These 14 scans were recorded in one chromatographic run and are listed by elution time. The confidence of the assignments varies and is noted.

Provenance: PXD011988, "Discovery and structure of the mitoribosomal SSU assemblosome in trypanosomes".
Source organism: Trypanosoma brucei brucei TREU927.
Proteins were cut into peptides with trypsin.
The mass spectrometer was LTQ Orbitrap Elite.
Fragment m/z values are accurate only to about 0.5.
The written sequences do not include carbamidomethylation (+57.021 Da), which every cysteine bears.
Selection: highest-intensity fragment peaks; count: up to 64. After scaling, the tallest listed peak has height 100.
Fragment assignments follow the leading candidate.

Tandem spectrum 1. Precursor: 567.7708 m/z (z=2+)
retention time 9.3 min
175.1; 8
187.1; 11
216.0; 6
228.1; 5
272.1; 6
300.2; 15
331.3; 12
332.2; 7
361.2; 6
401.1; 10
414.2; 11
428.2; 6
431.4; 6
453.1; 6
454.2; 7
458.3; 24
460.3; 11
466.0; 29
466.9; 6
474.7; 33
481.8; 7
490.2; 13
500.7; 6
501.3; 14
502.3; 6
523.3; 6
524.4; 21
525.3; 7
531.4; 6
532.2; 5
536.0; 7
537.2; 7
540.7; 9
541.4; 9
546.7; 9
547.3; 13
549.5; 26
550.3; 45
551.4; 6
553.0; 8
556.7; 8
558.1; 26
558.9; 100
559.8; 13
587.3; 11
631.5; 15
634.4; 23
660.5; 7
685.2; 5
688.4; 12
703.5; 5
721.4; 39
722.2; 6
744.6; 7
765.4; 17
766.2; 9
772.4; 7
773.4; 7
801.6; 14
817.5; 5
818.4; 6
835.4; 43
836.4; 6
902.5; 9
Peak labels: 175.1 y1 +R, 331.3 y3 +GV, 460.3 y4 +E, 547.3 y5 +S, 634.4 y6 +S, 721.4 y7 +S, 361.2 y7++, 835.4 y8 +N, 474.7 y9++ +L, 187.1 b2 +DA, 300.2 b3 +L, 414.2 b4 +N, 501.3 b5 +S, 818.4 y8-NH3, 272.1 a3, 558.9 precursor-H2O++, 502.3 b5 iso1, 722.2 y7 iso1, 836.4 y8 iso1
Proposed peptide: DALNSSSEGVR
Confidence: confident
Other candidates: -
Molecular formula: C44H75N15O20
Explained intensity: 43%
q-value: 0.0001

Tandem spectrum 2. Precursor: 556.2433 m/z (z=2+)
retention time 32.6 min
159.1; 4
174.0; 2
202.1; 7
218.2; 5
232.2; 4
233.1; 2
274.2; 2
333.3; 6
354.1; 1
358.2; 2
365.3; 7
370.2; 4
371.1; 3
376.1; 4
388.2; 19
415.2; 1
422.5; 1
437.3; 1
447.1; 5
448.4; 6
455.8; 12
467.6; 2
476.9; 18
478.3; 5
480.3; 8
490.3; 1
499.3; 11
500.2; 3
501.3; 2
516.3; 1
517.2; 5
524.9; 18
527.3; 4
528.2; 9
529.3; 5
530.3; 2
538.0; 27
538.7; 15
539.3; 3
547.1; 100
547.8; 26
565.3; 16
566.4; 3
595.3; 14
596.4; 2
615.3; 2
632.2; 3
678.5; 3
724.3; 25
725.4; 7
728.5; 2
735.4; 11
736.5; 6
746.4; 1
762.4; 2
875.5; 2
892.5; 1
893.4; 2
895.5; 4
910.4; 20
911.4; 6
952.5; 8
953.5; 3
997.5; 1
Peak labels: 232.2 y2 +GR, 333.3 y3 +T, 480.3 y4 +F, 595.3 y5 +D, 724.3 y6 +E, 910.4 y7 +W, 455.8 y7++, 202.1 b2 +NS, 388.2 b3 +W, 517.2 b4 +E, 632.2 b5 +D, 893.4 y7-NH3, 370.2 b3-H2O, 174.0 a2, 499.3 y8++ or b4-H2O, 547.1 precursor-H2O++, 159.1 imm W, 596.4 y5 iso1, 725.4 y6 iso1, 911.4 y7 iso1
Proposed peptide: NSWEDFTGR
Confidence: confident
Other candidates: -
Molecular formula: C48H66N14O17
Explained intensity: 51%
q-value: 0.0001

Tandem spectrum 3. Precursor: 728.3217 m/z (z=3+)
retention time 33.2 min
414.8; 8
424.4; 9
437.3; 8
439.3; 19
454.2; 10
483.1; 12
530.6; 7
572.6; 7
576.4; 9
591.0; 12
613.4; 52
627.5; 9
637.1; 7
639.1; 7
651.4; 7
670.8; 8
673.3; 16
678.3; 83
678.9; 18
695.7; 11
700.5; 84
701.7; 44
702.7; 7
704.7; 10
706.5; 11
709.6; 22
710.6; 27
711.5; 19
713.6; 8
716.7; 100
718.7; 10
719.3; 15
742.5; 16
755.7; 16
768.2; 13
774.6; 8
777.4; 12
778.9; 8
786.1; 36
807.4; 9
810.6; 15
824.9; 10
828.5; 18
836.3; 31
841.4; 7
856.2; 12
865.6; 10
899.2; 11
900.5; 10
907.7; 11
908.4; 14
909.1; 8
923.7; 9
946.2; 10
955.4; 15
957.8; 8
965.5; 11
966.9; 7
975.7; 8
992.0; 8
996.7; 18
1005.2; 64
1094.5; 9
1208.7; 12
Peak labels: 613.4 y5, 700.5 y6 +S, 828.5 y7 +Q, 414.8 y7++, 975.7 y8 +F, 673.3 b5, 836.3 b6 +Y, 965.5 b7 +E, 1094.5 b8 +E, 678.3 b10++ +NF, 742.5 b11++ +Q, 786.1 b12++ +S, 899.2 b14++ +PE, 955.4 b15++ +L, 1005.2 b16++ +V, 701.7 y6 iso1
Proposed peptide: HEM[+15.9949]MQYEENFQSPELVR
Confidence: possible
Other candidates: HEMM[+15.9949]QYEENFQSPELVR, possible
The doubt is over which residue is modified.

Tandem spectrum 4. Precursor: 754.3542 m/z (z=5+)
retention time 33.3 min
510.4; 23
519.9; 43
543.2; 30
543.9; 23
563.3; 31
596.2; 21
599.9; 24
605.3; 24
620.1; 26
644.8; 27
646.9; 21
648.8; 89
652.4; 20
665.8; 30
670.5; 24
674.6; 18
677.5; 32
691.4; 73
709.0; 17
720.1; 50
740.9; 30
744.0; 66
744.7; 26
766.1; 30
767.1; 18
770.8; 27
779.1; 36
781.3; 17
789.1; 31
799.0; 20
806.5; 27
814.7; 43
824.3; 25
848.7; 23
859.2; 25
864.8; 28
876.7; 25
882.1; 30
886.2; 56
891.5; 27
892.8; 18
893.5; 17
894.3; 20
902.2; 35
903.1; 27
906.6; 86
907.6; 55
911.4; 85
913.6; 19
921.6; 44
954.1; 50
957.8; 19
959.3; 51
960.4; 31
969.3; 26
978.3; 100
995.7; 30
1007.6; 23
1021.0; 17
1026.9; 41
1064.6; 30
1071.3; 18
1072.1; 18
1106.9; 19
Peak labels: 563.3 y5, 691.4 y6 +Q, 806.5 y7 +D, 893.5 y8 +S, 1007.6 y9 +N, 1064.6 y10 +G, 978.3 y18++, 1071.3 y19++ +W, 1106.9 y20++ +A, 779.1 b13++, 814.7 b14++ +A, 959.3 b25+++
Proposed peptide: KVDSFHANTQYQHAWPLLSHDDLGNSDQSNNTK
Confidence: probable
Other candidates: -
Molecular formula: C162H239N49O56
Explained intensity: 22%
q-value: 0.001

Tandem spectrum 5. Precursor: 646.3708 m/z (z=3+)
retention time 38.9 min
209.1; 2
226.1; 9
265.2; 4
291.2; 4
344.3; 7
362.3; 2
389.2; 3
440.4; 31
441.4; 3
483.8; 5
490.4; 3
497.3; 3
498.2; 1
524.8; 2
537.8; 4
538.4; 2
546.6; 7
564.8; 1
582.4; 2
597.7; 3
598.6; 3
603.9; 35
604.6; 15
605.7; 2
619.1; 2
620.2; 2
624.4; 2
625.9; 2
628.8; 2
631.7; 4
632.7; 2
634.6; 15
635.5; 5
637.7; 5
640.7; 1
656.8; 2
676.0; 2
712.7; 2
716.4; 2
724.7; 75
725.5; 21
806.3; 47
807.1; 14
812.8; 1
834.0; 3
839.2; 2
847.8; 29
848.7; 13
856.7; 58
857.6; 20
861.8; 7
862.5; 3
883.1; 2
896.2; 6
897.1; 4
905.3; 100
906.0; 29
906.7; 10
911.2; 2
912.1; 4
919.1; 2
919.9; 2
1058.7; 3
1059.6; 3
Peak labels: 497.3 y4, 440.4 y7++ +LRL, 604.6 y10++ +LSE, 724.7 y13++ +PAA, 806.3 y14++ +Y, 856.7 y15++ +T, 905.3 y16++ +P, 603.9 y16+++, 226.1 b2 +KP, 490.4 b4 +TY, 1058.7 b10, 862.5 y7-NH3, 209.1 b2-NH3, 847.8 y15-H2O++ or y15-NH3++
Proposed peptide: KPTYPAALSELRLPQPR
Confidence: confident
Other candidates: -
Molecular formula: C88H145N25O24
Explained intensity: 62%
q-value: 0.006

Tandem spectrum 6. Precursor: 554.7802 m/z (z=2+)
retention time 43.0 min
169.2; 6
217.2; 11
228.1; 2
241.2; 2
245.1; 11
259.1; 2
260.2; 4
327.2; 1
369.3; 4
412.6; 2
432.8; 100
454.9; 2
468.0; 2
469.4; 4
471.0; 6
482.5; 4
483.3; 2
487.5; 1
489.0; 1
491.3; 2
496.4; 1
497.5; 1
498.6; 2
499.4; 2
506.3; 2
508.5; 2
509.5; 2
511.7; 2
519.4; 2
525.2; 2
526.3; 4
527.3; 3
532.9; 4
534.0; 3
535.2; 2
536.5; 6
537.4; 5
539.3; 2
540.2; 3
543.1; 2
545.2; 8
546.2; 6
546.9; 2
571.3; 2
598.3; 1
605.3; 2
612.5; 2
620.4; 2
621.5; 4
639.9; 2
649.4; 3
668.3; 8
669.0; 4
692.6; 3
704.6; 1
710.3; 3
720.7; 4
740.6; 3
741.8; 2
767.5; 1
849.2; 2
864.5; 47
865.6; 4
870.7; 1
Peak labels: 260.2 y2 +IK, 864.5 y7, 432.8 y7++, 245.1 b2 +IM, 217.2 a2, 865.6 y7 iso1
Proposed peptide: IMPFMNDIK
Confidence: probable
Other candidates: -
Molecular formula: C50H81N11O13S2
Explained intensity: 53%
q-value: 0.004

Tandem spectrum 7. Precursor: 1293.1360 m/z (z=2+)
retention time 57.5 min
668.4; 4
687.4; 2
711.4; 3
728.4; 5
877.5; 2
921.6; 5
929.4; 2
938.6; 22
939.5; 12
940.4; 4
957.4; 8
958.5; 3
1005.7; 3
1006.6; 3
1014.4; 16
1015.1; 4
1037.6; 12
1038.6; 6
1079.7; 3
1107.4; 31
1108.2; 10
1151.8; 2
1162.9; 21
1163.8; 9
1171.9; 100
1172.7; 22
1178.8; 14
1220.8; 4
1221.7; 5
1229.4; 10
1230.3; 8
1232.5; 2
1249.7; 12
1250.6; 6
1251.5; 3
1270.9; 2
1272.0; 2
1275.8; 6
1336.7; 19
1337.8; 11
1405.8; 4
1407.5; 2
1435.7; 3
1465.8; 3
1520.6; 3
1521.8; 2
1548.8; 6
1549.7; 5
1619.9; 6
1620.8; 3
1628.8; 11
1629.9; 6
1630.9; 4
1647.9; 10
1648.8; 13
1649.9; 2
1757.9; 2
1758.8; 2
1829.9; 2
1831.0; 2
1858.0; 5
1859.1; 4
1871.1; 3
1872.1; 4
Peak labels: 728.4 y6, 938.6 y8 +PL, 1037.6 y9 +V, 1336.7 y11 +WI, 1465.8 y12 +E, 1628.8 y13 +Y, 1757.9 y14 +E, 1871.1 y15 +L, 1014.4 y16++ +R, 1107.4 y18++ +GE, 1171.9 y19++ +E, 1229.4 y20++ +D, 957.4 b9, 1249.7 b11 +YE, 1435.7 b12 +W, 1548.8 b13 +I, 1647.9 b14 +V, 1858.0 b16 +PL, 711.4 y6-NH3, 921.6 y8-NH3, 1162.9 y19-H2O++, 1232.5 b11-NH3, 687.4 a7, 1619.9 a14, 1829.9 a16, 958.5 b9 iso1, 1038.6 y9 iso1, 1250.6 b11 iso1, 1337.8 y11 iso1, 1549.7 b13 iso1, 1758.8 y14 iso1, 1859.1 b16 iso1, 1872.1 y15 iso1
Proposed peptide: AGDEGERLEYEWIVPLPQQAER
Confidence: confident
Other candidates: -
Molecular formula: C114H173N31O38
Explained intensity: 69%
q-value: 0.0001

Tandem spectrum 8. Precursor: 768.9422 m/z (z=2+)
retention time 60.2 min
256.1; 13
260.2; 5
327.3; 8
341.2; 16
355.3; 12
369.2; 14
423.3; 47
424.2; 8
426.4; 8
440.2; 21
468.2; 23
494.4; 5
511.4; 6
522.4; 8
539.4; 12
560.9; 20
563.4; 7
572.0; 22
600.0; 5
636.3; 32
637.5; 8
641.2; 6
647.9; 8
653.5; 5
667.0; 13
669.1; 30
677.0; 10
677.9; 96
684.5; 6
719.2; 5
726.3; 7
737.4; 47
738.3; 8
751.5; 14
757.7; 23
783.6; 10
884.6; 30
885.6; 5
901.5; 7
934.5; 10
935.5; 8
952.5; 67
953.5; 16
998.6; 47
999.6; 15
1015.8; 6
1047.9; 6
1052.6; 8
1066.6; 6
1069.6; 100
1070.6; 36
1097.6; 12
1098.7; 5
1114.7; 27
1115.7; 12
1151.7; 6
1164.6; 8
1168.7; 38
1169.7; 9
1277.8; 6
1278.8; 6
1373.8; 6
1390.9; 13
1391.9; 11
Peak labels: 260.2 y2 +IK, 423.3 y3 +Y, 522.4 y4 +V, 636.3 y5 +N, 737.4 y6 +T, 884.6 y7 +F, 998.6 y8 +N, 1069.6 y9 +A, 1168.7 y10 +V, 677.0 y12++ +AL, 256.1 b3 +LAA, 369.2 b4 +L, 468.2 b5 +V, 539.4 b6 +A, 653.5 b7 +N, 901.5 b9 +FT, 1015.8 b10 +N, 1114.7 b11 +V, 1277.8 b12 +Y, 1390.9 b13 +I, 1052.6 y9-NH3, 1151.7 y10-NH3, 1097.6 b11-NH3, 1373.8 b13-NH3, 341.2 a4, 440.2 a5, 511.4 a6, 424.2 y3 iso1, 637.5 y5 iso1, 738.3 y6 iso1, 885.6 y7 iso1, 999.6 y8 iso1, 1070.6 y9 iso1, 1098.7 b11-NH3 iso1, 1115.7 b11 iso1, 1169.7 y10 iso1, 1278.8 b12 iso1, 1391.9 b13 iso1
Proposed peptide: LAALVANFTNVYIK
Confidence: confident
Other candidates: -
Molecular formula: C73H117N17O19
Explained intensity: 62%
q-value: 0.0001

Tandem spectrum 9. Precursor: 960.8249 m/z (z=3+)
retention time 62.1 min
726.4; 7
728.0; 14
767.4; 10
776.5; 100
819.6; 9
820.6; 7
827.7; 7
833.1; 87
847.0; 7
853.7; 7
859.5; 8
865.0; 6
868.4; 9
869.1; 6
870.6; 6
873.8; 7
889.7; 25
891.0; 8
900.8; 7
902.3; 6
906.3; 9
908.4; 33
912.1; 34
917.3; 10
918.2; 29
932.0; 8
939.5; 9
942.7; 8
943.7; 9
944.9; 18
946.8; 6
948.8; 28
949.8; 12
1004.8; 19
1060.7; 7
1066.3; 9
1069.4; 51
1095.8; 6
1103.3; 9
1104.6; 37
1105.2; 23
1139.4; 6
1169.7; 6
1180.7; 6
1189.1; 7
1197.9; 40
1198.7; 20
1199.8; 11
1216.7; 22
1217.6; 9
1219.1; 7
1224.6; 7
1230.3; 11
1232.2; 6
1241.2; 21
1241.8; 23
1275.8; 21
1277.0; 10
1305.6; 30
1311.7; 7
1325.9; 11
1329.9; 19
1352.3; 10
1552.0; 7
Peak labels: 859.5 y8, 728.0 y13++, 1552.0 y14 +P, 776.5 y14++, 833.1 y15++ +I, 889.7 y16++ +L, 1004.8 y18++ +TE, 1069.4 y19++ +E, 1104.6 y20++ +A, 1197.9 y21++ +W, 1241.2 y22++ +S, 1305.6 y24++ +GA, 870.6 y24+++, 908.4 y25+++ +I, 1216.7 b12, 1329.9 b13 +I, 1219.1 b23++, 1275.8 b24++ +I, 1232.2 y22-H2O++, 726.4 b8-H2O, 1198.7 b12-H2O, 1311.7 b13-H2O, 1103.3 b21-H2O++ or b11, 1199.8 b12-H2O iso1, 1217.6 b12 iso1
Proposed peptide: SAIGASWAETELIPHAQCVSNITIVGR
Confidence: confident
Other candidates: -
Molecular formula: C125H202N36O40S
Explained intensity: 60%
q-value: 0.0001

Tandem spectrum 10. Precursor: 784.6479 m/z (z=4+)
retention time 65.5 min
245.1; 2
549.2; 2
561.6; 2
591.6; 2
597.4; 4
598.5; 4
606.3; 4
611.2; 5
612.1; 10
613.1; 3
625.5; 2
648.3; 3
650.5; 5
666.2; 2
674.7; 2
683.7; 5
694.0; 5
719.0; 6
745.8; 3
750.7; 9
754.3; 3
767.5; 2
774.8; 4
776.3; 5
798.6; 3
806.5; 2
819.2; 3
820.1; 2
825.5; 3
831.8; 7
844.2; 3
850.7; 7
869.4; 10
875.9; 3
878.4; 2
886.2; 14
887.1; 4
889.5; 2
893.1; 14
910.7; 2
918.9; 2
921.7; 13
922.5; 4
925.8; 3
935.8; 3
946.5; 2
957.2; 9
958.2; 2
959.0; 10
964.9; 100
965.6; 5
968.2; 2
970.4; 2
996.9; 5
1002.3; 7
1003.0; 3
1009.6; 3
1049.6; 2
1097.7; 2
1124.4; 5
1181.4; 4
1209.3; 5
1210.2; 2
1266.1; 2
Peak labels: 606.3 y5, 776.3 y7 +GI, 889.5 y8 +L, 750.7 y14++, 850.7 y16++ +EA, 886.2 y17++ +A, 921.7 y18++ +A, 957.2 y19++ +A, 1049.6 y21++ +NA, 869.4 y26+++, 893.1 y27+++ +A, 964.9 y29+++ +SQ, 245.1 b2 +MI, 612.1 b12++, 719.0 b15++ +AAA, 819.2 b17++ +EA, 918.9 b19++ +LS, 1209.3 b25++
Proposed peptide: MISQALVASHNAAAAEALSMAHALGIEDQSK
Confidence: confident
Other candidates: -
Molecular formula: C132H219N39O45S2
Explained intensity: 59%
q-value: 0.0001

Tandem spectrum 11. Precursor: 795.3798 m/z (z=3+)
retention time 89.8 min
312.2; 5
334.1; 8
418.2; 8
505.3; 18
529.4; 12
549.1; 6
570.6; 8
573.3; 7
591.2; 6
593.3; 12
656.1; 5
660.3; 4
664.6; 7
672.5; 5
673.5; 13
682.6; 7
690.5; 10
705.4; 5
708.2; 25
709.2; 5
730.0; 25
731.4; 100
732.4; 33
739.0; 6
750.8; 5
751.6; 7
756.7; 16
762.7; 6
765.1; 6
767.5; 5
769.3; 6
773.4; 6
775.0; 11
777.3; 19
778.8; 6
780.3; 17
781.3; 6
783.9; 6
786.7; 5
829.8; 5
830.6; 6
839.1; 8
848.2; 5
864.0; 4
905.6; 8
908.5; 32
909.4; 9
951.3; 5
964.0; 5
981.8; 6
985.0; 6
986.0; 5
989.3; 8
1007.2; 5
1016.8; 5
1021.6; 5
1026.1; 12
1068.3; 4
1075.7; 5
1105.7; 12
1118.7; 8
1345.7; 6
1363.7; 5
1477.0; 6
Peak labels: 593.3 y5, 708.2 y6 +D, 908.5 y8 +IS, 1021.6 y9 +L, 783.9 y14++, 848.2 y15++ +Q, 1026.1 y19++, 1075.7 y20++ +V, 334.1 b3 +SFV, 591.2 b6 +ADA, 690.5 b7 +V, 905.6 b9 +QS, 1363.7 b13, 682.6 b13++, 739.0 b14++ +L, 1105.7 b21++, 777.3 y7-H2O, 731.4 y13-H2O++, 775.0 y14-H2O++, 573.3 b6-H2O, 1345.7 b13-H2O, 673.5 b13-H2O++, 730.0 b14-H2O++, 839.1 b16++ or y15-H2O++, 709.2 y6 iso1, 909.4 y8 iso1
Proposed peptide: SFVADAVQSEIDTLISDEM[+15.9949]AAR
Confidence: probable
Other candidates: -
Molecular formula: C100H162N26O39S
Explained intensity: 57%
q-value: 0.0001

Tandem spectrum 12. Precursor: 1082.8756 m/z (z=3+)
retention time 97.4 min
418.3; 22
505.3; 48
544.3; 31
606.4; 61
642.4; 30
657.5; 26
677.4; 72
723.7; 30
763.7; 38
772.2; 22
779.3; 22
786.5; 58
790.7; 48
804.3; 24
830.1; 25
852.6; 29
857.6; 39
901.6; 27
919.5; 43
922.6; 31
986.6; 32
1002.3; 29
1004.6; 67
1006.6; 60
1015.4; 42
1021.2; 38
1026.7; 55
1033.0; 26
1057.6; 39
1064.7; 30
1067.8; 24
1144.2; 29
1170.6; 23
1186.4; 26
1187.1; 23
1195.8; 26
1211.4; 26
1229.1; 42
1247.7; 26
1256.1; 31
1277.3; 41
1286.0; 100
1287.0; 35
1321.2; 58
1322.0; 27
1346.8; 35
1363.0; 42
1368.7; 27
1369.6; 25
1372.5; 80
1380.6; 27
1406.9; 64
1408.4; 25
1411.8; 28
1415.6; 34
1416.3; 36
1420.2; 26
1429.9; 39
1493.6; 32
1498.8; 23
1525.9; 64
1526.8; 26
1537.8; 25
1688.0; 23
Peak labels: 418.3 y3 +ENR, 505.3 y4 +S, 606.4 y5 +T, 677.4 y6 +A, 919.5 y8 +EI, 1006.6 y9 +S, 1380.6 y25++, 1537.8 b13, 1021.2 b18++, 1064.7 b19++ +S, 1229.1 b22++ +LSE, 1286.0 b23++ +I, 1321.2 b24++ +A, 1415.6 b26++ +TS, 901.6 y8-H2O
Proposed peptide: YLLPEDEAIQHDLVVAAYSLSEIATSENR
Confidence: probable
Other candidates: -
Molecular formula: C143H224N36O50
Explained intensity: 29%
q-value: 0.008

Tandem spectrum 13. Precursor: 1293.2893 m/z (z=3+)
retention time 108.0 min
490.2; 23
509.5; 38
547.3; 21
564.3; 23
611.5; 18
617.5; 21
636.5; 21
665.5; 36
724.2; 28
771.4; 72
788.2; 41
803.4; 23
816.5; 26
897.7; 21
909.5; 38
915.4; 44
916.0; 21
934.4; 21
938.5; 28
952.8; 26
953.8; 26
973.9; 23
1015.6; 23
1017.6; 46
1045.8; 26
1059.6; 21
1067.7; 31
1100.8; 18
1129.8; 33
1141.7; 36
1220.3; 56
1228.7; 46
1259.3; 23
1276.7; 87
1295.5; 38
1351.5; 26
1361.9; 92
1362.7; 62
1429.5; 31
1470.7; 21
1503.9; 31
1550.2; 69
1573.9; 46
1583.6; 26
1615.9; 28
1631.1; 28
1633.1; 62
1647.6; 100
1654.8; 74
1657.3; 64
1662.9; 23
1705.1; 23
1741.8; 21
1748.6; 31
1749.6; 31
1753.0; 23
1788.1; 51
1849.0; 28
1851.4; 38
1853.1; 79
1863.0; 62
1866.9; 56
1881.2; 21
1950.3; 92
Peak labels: 952.8 y7, 1067.7 y8 +D, 1361.9 y10 +YM, 1633.1 y13 +GDV, 1849.0 y15 +TD, 1950.3 y16 +T, 1573.9 b14, 1631.1 b15 +G, 915.4 b17++ +QA, 1015.6 b19++ +VT, 1259.3 b24++, 1615.9 y13-NH3
Proposed peptide: DAGLDVPLRCEFEAGQAVTTDGDVYMDYFLQLLR
Confidence: probable
Other candidates: -
Molecular formula: C171H261N43O56S2
Explained intensity: 21%
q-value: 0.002

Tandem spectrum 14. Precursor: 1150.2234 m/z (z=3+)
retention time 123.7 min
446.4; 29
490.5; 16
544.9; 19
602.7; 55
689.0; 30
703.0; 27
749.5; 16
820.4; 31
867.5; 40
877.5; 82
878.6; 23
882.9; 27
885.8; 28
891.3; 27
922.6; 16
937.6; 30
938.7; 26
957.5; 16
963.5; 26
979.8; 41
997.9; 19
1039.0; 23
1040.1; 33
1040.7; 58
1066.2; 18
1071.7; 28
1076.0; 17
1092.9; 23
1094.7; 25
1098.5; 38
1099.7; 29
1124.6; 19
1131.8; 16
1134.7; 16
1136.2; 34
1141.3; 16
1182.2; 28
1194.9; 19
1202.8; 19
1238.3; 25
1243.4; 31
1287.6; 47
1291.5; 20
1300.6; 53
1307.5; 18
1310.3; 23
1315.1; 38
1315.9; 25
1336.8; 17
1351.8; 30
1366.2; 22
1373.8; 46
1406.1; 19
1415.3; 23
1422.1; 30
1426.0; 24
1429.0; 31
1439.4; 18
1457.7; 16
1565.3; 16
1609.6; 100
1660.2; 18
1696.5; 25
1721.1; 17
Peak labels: 446.4 y4, 749.5 y7 +SSE, 820.4 y8 +A, 877.5 y9 +G, 1040.7 y10 +Y, 1300.6 y12 +ME, 1071.7 y20++, 1136.2 y21++ +E, 979.8 b9, 490.5 b9++, 867.5 b17++, 1315.1 b25++, 1609.6 b31++, 1066.2 b21-H2O++, 1131.8 b22-H2O++, 1429.0 b28-H2O++, 878.6 y9 iso1
Proposed peptide: ILGVHIVCSAAGELIAEACLAMEYGASSEDVGR
Confidence: probable
Other candidates: -
Molecular formula: C146H238N40O50S3
Explained intensity: 36%
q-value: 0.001